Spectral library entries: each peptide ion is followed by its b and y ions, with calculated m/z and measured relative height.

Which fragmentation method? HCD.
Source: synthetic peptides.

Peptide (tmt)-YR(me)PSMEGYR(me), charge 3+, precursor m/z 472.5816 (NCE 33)
189.135 100 y1
282.179 42 b2^2+
352.198 7 y2
374.221 9 b4^2+
393.234 35 b1
409.219 90 y3
427.197 24 y7^2+
504.263 35 b6^2+
512.256 8 y8^2+
532.773 62 b7^2+
538.262 67 y4
614.305 38 b8^2+
669.302 37 y5
756.334 37 y6
853.387 52 y7
1064.540 12 b7

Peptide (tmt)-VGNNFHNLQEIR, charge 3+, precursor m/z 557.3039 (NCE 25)
175.119 23 y1
288.203 87 y2
329.239 6 b1
386.260 3 b2
417.246 8 y3
449.740 63 b6^2+
455.249 48 y7^2+
500.303 16 b3
506.762 77 b7^2+
528.783 9 y8^2+
545.304 33 y4
563.304 32 b8^2+
585.804 1 y9^2+
614.346 87 b4
627.333 23 b9^2+
658.388 45 y5
671.337 4 y11^2+
691.854 70 b10^2+
748.396 9 b11^2+
761.414 78 b5
772.431 100 y6
898.473 4 b6
909.490 41 y7
1056.558 2 y8

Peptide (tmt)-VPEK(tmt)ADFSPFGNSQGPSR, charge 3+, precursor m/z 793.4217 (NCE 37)
175.119 13 y1
329.239 100 b1
359.204 6 y3
416.225 10 y4
456.800 6 b4^2+
492.318 5 b5^2+
523.754 3 y10^2+
544.284 3 y5
549.832 74 b6^2+
555.334 5 b3
623.366 7 b7^2+
631.316 5 y6
666.882 15 b8^2+
745.359 3 y7
788.942 3 b10^2+
802.380 8 y8
817.453 2 b11^2+
874.475 4 b12^2+
912.466 4 y15^2+
917.991 1 b13^2+
949.449 5 y9
976.987 2 y16^2+
982.020 1 b14^2+
1010.531 2 b15^2+
1025.513 39 y17^2+
1046.501 17 y10
1098.656 1 b6
1102.573 2 b17^2+
1133.533 7 y11
1280.602 14 y12
1395.629 2 y13
1466.666 1 y14

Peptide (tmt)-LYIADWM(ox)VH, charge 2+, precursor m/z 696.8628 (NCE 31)
156.077 81 y1
255.145 24 y2
343.254 9 b1
402.181 5 y3
506.318 12 b2
588.260 9 y4
619.402 18 b3
690.439 15 b4
703.287 2 y5
774.324 2 y6
805.466 100 b5
991.545 44 b6
1050.471 3 y8
1138.580 36 b7
1237.649 21 b8

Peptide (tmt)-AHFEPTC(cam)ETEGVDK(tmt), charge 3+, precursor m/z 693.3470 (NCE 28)
293.171 2 b3^2+
301.207 3 b1
357.692 14 b4^2+
376.276 37 y1
406.219 13 b5^2+
438.266 14 b2
439.245 4 y6^2+
456.742 9 b6^2+
491.303 68 y2
536.758 12 b7^2+
583.782 3 y8^2+
585.335 12 b3
590.371 23 y3
601.279 38 b8^2+
634.306 3 y9^2+
647.393 100 y4
651.803 26 b9^2+
682.832 25 y10^2+
714.377 86 b4
716.324 22 b10^2+
744.835 33 b11^2+
776.435 33 y5
794.369 4 b12^2+
811.430 2 b5
877.483 27 y6
912.478 9 b6
1006.525 8 y7
1072.508 3 b7
1166.556 3 y8
1201.551 6 b8

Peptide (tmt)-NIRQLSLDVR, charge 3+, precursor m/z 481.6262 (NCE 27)
175.119 2 y1
274.187 60 y2
307.203 2 b3^2+
585.346 100 b8^2+
589.330 1 y5
634.880 1 b9^2+

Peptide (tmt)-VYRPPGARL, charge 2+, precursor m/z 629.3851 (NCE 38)
288.203 3 y2
305.687 3 y6^2+
329.239 29 b1
359.240 1 y3
373.232 3 b4^2+
465.269 4 y8^2+
485.787 5 b7^2+
492.302 10 b2
513.314 4 y5
563.838 100 b8^2+
610.367 54 y6
648.403 25 b3
766.468 3 y7
929.532 9 y8

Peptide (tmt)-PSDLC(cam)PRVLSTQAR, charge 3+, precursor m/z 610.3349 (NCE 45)
175.119 87 y1
238.135 2 y4^2+
246.156 7 y2
374.215 4 y3
414.255 8 b2
475.262 6 y4
514.304 10 y9^2+
528.279 13 b7^2+
529.282 100 b3
562.294 16 y5
577.813 4 b8^2+
594.319 4 y10^2+
634.355 4 b9^2+
642.366 25 b4
650.861 21 y11^2+
675.378 24 y6
677.871 5 b10^2+
728.395 7 b11^2+
751.891 3 y13^2+
774.447 26 y7
792.424 4 b12^2+
802.397 18 b5
827.943 4 b13^2+
1055.551 3 b7
1154.619 3 b8

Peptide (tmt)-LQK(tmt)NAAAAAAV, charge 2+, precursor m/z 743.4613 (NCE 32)
189.123 3 y2
343.254 4 b1
471.313 2 b2
507.329 9 b5^2+
542.848 26 b6^2+
578.366 49 b7^2+
613.885 79 b8^2+
649.403 100 b9^2+
684.922 65 b10^2+
1013.651 1 b5
1084.688 2 b6
1143.668 2 y10
1155.725 1 b7
1226.762 1 b8

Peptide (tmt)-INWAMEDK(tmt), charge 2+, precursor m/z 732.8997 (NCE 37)
343.254 52 b1
376.276 100 y1
457.297 63 b2
491.303 29 y2
620.345 27 y3
643.377 37 b3
714.414 41 b4
751.386 37 y4
822.423 39 y5
845.454 18 b5
974.497 16 b6
1008.502 19 y6
1089.524 32 b7
1122.545 36 y7

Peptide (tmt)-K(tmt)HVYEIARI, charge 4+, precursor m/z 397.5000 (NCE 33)
242.167 5 b2^3+
275.190 1 b3^3+
288.203 1 y2
294.218 9 b1^2+
359.240 22 y3
362.747 100 b2^2+
372.559 3 b5^3+
412.281 44 b3^2+
472.324 17 y4
493.813 7 b4^2+
558.334 7 b5^2+
587.428 3 b1
601.367 19 y5
764.430 7 y6

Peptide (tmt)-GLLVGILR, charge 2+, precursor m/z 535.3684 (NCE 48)
175.119 100 y1
287.192 31 b1
288.203 13 y2
400.276 76 b2
401.287 11 y3
458.309 11 y4
513.360 88 b3
557.377 8 y5
612.428 32 b4
669.450 79 b5
670.461 27 y6
782.534 7 b6
783.545 5 y7

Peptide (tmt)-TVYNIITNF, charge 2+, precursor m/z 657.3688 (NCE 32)
166.086 3 y1
280.129 8 y2
331.218 2 b1
381.177 5 y3
430.286 9 b2
593.350 13 b3
707.393 79 b4
820.477 100 b5
933.561 34 b6
1034.608 12 b7

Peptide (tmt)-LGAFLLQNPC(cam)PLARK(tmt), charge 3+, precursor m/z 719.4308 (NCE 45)
343.254 22 b1
376.276 34 y1
400.276 27 b2
407.279 4 y5^2+
471.313 59 b3
532.377 3 y2
535.821 9 y7^2+
592.842 2 y8^2+
603.414 4 y3
618.381 100 b4
656.872 2 y9^2+
731.465 70 b5
813.551 17 y5
844.549 20 b6
972.608 9 b7
973.581 8 y6
1070.634 28 y7
1086.651 6 b8
1184.677 10 y8
1312.736 8 y9
1425.820 6 y10
1538.904 2 y11